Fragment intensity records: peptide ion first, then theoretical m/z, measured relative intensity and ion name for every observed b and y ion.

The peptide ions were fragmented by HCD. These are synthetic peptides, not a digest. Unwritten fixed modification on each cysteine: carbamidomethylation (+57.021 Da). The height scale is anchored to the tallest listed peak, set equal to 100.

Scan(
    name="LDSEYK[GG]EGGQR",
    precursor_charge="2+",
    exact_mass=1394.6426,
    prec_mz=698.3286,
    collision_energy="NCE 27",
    mass=[175.119, 229.118, 303.178, 316.150, 360.199, 394.704, 417.220, 445.193, 476.236, 540.757, 546.263, 584.273, 608.256, 641.787, 788.401, 850.394, 951.464, 979.437, 1036.458, 1080.507, 1167.539, 1221.538, 1282.566],
    abundance=[11, 29, 7, 16, 13, 5, 81, 17, 28, 8, 88, 100, 11, 61, 90, 25, 96, 20, 6, 17, 30, 8, 13],
    annotation=["y(1)", "b(2)", "y(2)", "b(3)", "y(3)", "y(6)++", "y(4)", "b(4)", "y(7)++", "y(8)++", "y(5)", "y(9)++", "b(5)", "y(10)++", "y(6)", "b(6)", "y(7)", "b(7)", "b(8)", "y(8)", "y(9)", "b(10)", "y(10)"]
)

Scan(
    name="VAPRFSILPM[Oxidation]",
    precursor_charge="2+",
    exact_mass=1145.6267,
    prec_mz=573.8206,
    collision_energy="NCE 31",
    mass=[166.053, 171.113, 263.106, 376.190, 658.367, 771.451, 884.535, 976.528],
    abundance=[9, 2, 100, 4, 1, 9, 47, 3],
    annotation=["y(1)", "b(2)", "y(2)", "y(3)", "b(6)", "b(7)", "b(8)", "y(8)"]
)

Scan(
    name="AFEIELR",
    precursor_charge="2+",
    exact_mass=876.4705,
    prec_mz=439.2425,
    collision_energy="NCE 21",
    mass=[175.119, 219.113, 288.203, 330.190, 348.155, 403.724, 417.246, 461.239, 530.330, 659.372, 806.441],
    abundance=[4, 54, 9, 2, 14, 17, 18, 2, 40, 100, 3],
    annotation=["y(1)", "b(2)", "y(2)", "y(5)++", "b(3)", "y(6)++", "y(3)", "b(4)", "y(4)", "y(5)", "y(6)"]
)

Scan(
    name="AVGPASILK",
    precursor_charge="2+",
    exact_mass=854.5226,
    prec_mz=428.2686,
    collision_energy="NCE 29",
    mass=[147.113, 171.113, 228.134, 260.197, 314.705, 343.216, 373.281, 392.750, 460.313, 531.350, 628.403, 685.424, 784.493],
    abundance=[5, 25, 3, 4, 16, 10, 3, 1, 7, 10, 13, 100, 2],
    annotation=["y(1)", "b(2)", "b(3)", "y(2)", "y(6)++", "y(7)++", "y(3)", "y(8)++", "y(4)", "y(5)", "y(6)", "y(7)", "y(8)"]
)

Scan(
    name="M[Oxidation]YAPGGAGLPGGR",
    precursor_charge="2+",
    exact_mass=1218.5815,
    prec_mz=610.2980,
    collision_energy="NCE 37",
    mass=[175.119, 311.106, 382.143, 386.215, 419.730, 499.299, 556.320, 627.357, 684.379, 741.400, 838.453, 909.490, 1072.553],
    abundance=[4, 43, 34, 21, 9, 2, 8, 3, 7, 15, 100, 14, 3],
    annotation=["y(1)", "b(2)", "b(3)", "y(4)", "y(10)++", "y(5)", "y(6)", "y(7)", "y(8)", "y(9)", "y(10)", "y(11)", "y(12)"]
)

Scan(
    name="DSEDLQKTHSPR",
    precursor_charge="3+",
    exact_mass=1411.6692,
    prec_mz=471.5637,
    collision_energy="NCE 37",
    mass=[175.119, 203.066, 248.635, 272.172, 299.159, 332.109, 359.204, 363.206, 427.236, 447.136, 483.778, 496.263, 541.291, 597.310, 605.812, 649.328, 725.405, 853.464, 966.548, 1081.575],
    abundance=[16, 22, 8, 29, 6, 12, 52, 15, 9, 4, 26, 62, 36, 100, 15, 6, 55, 20, 3, 1],
    annotation=["y(1)", "b(2)", "y(4)++", "y(2)", "y(5)++", "b(3)", "y(3)", "y(6)++", "y(7)++", "b(4)", "y(8)++", "y(4)", "y(9)++", "y(5)", "y(10)++", "y(11)++", "y(6)", "y(7)", "y(8)", "y(9)"]
)

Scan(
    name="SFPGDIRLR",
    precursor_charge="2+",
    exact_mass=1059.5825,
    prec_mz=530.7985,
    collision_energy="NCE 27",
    mass=[175.119, 235.108, 279.198, 288.203, 336.711, 413.748, 487.283, 504.209, 557.388, 729.437, 826.489, 886.478],
    abundance=[6, 7, 27, 1, 1, 100, 5, 2, 10, 3, 14, 3],
    annotation=["y(1)", "b(2)", "y(4)++", "y(2)", "y(5)++", "y(7)++", "y(8)++", "b(5)", "y(4)", "y(6)", "y(7)", "b(8)"]
)